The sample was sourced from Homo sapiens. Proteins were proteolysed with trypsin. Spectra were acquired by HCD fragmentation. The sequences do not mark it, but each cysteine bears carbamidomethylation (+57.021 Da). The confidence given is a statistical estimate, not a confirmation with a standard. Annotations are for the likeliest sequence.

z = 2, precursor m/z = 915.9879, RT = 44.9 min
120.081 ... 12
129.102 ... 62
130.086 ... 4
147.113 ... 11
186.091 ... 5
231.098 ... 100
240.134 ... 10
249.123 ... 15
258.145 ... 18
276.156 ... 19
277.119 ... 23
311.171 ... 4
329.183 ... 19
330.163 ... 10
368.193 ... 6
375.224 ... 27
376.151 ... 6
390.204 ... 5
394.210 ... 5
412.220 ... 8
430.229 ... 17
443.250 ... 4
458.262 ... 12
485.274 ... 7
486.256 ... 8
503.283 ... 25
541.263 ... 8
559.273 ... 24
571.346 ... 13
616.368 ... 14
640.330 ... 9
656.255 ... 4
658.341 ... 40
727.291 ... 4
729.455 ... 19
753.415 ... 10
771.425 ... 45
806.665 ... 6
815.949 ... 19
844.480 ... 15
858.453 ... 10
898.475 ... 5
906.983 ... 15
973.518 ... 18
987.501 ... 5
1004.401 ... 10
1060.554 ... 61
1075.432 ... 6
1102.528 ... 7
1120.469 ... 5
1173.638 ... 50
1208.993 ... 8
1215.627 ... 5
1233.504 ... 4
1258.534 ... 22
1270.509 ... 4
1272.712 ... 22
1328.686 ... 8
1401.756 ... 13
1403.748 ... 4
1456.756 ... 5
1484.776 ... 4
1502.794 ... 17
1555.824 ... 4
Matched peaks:
129.10 y1-H2O
130.09 y1-NH3
147.11 y1
231.10 internal TE
258.15 y2-H2O
276.16 y2
311.17 b3-H2O
329.18 b3
375.22 y3
412.22 b4-H2O
430.23 b4
443.25 internal TEVL
458.26 internal KTEV
485.27 y4-H2O
486.26 y4-NH3
503.28 y4
541.26 b5-H2O
559.27 b5
616.37 y5
640.33 b6-H2O
658.34 b6
729.46 y6
753.42 b7-H2O
771.43 b7
815.95 y14++
844.48 y7
858.45 b8
906.98 parent-H2O++
973.52 y8
987.50 b9
1060.55 y9
1102.53 b10
1173.64 y10
1272.71 y11
1328.69 b12
1401.76 y12
1456.76 b13
1484.78 y13-H2O
1502.79 y13
1555.82 b14
Best match: AEKTEVLSEDLLQVEK
Match confidence: 0.99
Alternative assignments: -
Modifications: none
Theoretical neutral mass: 1829.9622 Da
Mass error: -0.5 ppm
Protein: Rho GTPase-activating protein 44 (ARHGAP44, Q17R89)
Taxon: Homo sapiens
Precursor neutral mass: 1829.961 Da
Residues the ladder does not order: A1-E2